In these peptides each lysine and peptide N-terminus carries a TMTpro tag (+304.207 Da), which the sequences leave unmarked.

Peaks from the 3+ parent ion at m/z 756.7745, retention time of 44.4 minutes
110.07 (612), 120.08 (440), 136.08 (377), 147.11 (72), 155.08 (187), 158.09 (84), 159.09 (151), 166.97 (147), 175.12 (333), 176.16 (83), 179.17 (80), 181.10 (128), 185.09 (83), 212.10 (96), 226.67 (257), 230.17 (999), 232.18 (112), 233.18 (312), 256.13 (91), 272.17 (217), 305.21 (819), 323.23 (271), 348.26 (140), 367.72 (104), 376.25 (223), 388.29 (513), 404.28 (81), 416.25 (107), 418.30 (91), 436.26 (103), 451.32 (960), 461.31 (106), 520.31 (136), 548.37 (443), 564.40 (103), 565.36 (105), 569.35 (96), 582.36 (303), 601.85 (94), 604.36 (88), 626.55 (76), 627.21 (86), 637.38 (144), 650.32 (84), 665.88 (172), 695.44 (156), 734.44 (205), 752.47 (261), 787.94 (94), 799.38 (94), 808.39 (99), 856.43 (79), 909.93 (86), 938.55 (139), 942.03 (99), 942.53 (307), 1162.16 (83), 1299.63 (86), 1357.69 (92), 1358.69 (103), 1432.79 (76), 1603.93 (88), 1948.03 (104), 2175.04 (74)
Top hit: AGSSKYQWGIMK
P(correct): 0.99
Other possibilities: none close
PTMs: only the fixed ones
Elemental formula: C85[13C]21H169N19[15N]6O26S
Calculated monoisotopic mass: 2267.2918 Da
Matched intensity: 31%
Cleavages seen: 8 of 11
Protein match: Leucine--tRNA ligase, cytoplasmic (LARS1, Q9P2J5)
Protein positions: 151-162
Taxon: Homo sapiens
Stretches of unproven order: G2-S3, S4-Y6
Fragment matches: 451.32 y1, 582.36 y2, 695.44 y3, 752.47 y4, 938.55 y5, 376.25 b1, 520.31 b3, 601.85 b6++, 665.88 b7++, 348.26 a1, 136.08 Y immonium, 159.09 W immonium, 305.21 tag ion

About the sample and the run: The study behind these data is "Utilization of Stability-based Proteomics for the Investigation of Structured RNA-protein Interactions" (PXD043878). Organism(s): Homo sapiens. The digesting enzyme was trypsin. MS2 spectra: HCD, acquired on Orbitrap Exploris 480.